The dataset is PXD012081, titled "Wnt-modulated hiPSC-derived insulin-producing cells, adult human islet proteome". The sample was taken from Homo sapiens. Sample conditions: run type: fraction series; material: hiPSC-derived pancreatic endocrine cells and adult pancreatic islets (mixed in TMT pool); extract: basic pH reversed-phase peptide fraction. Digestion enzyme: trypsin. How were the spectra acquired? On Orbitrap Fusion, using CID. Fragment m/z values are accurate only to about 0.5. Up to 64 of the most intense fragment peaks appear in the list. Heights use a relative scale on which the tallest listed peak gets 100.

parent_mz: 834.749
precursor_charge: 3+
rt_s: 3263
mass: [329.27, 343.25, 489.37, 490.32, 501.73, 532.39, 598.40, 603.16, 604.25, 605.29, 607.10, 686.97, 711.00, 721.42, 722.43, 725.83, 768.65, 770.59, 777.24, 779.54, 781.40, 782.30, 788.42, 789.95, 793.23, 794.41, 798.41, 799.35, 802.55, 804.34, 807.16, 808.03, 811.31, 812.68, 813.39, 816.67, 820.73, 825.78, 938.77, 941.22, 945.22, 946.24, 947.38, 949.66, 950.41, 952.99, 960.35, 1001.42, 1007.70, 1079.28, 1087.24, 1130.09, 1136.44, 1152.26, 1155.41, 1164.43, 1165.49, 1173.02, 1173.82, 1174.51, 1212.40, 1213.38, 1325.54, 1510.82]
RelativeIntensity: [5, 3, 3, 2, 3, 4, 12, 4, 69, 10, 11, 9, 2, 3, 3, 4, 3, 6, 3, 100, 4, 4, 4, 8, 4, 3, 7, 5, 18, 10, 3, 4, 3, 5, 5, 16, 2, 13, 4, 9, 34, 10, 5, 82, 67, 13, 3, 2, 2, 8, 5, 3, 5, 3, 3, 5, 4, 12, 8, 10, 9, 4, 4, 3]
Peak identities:
y6+ 598.40
y9+ 1212.40
y9++ 607.10
y10++ 686.97
y12++ 779.54
y15++ 949.66
b1+ 329.27
b2+ 489.37
b3+ 604.25
b6+ 945.22
b12++ 952.99
b13++ 1001.42
b17++ 1164.43
y15-H2O++ or y15-NH3++ 941.22
b3+ 13C 605.29
b6+ 13C 946.24
y9+ 13C 1213.38
First choice: [TMT6plex]-VC[Carbamidomethyl]DPEDGQC[Carbamidomethyl]PC[Carbamidomethyl]K[TMT6plex]PGVIGR [0.99]
Modified residues: a TMT 6/10/11-plex tag on the N-terminus, carbamidomethylation on C2, carbamidomethylation on C9, carbamidomethylation on C11 and a TMT 6/10/11-plex tag on K12 | Calculated monoisotopic mass: 2501.2231 Da | Share of listed intensity explained: 56% | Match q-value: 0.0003 | Protein match: Cadherin EGF LAG seven-pass G-type receptor 2 (CELSR2, Q9HCU4) | Location: 1935-1952 | Organism: Homo sapiens | Order not shown by the fragments: P4-D6, G7-Q8, P10-K12, G14-G17